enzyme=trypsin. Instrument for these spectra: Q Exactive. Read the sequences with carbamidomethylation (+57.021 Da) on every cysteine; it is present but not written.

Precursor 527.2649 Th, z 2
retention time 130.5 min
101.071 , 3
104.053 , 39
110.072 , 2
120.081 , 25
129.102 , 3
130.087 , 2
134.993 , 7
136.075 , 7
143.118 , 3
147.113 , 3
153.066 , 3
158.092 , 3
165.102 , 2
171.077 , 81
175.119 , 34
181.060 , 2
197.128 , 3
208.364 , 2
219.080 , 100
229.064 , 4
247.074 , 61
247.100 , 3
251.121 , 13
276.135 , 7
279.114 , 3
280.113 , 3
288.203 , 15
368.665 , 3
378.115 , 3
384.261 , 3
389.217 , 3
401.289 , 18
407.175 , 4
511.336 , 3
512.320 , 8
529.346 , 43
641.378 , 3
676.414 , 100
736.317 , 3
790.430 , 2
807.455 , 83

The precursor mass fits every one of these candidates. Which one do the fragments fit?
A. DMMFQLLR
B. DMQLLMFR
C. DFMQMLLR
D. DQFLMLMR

Best fit: A
Count of matched b and y ions: 8 for A, 3 for B, 3 for C and 1 for D.

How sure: 99%
What each peak is:
  175.119 y1 +R
  288.203 y2 +L
  401.289 y3 +L
  529.346 y4 +Q
  676.414 y5 +F
  807.455 y6 +M
  247.074 b2 +DM
  378.115 b3 +M
  158.092 y1-NH3
  384.261 y3-NH3
  511.336 y4-H2O
  512.320 y4-NH3
  790.430 y6-NH3
  229.064 b2-H2O
  219.080 a2
  251.121 int MF-CO
  276.135 int FQ
  279.114 int MF
  389.217 int FQL
  407.175 int MFQ
  101.071 Imm-Q
  104.053 Imm-M
  120.081 Imm-F